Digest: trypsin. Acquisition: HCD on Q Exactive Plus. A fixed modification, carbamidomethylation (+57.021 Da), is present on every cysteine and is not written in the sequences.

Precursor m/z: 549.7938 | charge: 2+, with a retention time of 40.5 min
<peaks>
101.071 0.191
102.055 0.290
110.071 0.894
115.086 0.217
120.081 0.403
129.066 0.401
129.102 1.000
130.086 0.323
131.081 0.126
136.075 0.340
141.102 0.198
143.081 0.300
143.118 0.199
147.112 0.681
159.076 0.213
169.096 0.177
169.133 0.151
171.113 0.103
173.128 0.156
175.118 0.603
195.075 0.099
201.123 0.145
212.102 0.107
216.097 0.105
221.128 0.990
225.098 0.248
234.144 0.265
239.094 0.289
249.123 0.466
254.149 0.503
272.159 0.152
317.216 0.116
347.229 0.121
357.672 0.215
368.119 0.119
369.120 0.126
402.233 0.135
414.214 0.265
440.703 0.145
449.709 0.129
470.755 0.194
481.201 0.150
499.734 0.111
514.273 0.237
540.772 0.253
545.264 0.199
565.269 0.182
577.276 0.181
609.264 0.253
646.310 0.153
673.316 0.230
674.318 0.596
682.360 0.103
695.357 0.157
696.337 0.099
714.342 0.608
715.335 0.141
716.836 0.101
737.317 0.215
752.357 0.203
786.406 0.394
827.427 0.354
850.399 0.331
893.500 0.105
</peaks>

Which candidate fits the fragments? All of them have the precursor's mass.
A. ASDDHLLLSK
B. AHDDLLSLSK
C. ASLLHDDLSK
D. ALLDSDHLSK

Candidate C. Count of matched b and y ions: 7 for A, 5 for B, 13 for C and 5 for D.

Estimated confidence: 99%
Labelled peaks: 110.071 = imm. H, 129.102 = y_1-18, 130.086 = y_1-17, 131.081 = a_2, 147.112 = y_1, 159.076 = b_2, 234.144 = y_2, 254.149 = b_3-18, 272.159 = b_3, 347.229 = y_3, 357.672 = y_6(2+), 368.119 = int. HDD, 414.214 = y_7(2+), 470.755 = y_8(2+), 481.201 = int. LHDD, 514.273 = y_9(2+), 577.276 = y_5, 696.337 = y_6-18, 714.342 = y_6, 752.357 = b_7, 827.427 = y_7